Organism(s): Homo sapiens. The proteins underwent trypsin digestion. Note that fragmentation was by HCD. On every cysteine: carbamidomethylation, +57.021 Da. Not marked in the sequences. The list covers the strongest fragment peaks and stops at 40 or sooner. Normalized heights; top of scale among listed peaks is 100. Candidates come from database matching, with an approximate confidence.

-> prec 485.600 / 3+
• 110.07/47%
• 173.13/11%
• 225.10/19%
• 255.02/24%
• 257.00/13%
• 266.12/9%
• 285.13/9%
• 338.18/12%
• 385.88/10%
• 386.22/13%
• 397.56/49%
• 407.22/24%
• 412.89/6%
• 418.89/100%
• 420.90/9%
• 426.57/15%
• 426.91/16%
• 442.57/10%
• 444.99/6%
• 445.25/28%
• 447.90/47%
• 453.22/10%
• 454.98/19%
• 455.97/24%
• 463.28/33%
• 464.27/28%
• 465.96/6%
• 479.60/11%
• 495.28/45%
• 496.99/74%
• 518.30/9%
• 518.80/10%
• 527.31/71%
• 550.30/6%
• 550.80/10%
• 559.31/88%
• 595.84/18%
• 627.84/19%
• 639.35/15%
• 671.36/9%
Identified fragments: 495.28: y8++ | 559.31: y9++ | 627.84: y10++ | 418.89: y10+++ | 671.36: y11++ | 447.90: y11+++ | 338.18: b3 | 386.22: y6-H2O++ | 463.28: y8-CH4SO++ | 527.31: y9-CH4SO++ | 550.30: y9-H2O++ | 550.80: y9-NH3++ | 595.84: y10-CH4SO++ | 639.35: y11-CH4SO++ | 173.13: a2 | 464.27: precursor-CH4SO+++ | 479.60: precursor-H2O+++ | 110.07: imm. H
Sequence: LSHQTVLM[+15.9949]TRPR
ID confidence: 0.90
Calculated monoisotopic mass: 1453.7824 Da
Taxon: Homo sapiens
Measured neutral mass: 1453.778 Da